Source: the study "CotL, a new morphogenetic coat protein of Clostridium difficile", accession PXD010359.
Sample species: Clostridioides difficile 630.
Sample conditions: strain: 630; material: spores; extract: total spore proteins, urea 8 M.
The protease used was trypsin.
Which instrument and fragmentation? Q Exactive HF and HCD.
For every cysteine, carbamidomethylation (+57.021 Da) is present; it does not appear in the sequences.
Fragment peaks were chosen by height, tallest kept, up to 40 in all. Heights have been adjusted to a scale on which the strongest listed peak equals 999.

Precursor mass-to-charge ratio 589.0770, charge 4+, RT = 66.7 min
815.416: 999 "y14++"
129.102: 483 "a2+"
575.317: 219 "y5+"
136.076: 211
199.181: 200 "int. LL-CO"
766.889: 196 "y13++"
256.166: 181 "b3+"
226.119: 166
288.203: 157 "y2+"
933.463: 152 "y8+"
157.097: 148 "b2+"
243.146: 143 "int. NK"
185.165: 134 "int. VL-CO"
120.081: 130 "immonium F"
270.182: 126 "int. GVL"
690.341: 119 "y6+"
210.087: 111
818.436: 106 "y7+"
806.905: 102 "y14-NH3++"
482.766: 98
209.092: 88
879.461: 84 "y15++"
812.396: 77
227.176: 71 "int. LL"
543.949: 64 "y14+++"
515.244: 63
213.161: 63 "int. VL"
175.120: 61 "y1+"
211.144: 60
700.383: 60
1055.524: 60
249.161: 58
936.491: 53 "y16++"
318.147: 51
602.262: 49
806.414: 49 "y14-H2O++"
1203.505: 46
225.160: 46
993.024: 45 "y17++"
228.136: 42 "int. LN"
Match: VGVLLNKPPFQNIDKDTGELR
Estimated probability: 0.99
PTMs: none
Monoisotopic mass: 2352.2801 Da
Precursor error: -0.5 ppm
Cleavages seen: 13 of 20
Precursor neutral mass: 2352.279 Da
Residues whose order the peaks leave open: V1-G2, P9-I13, T17-E19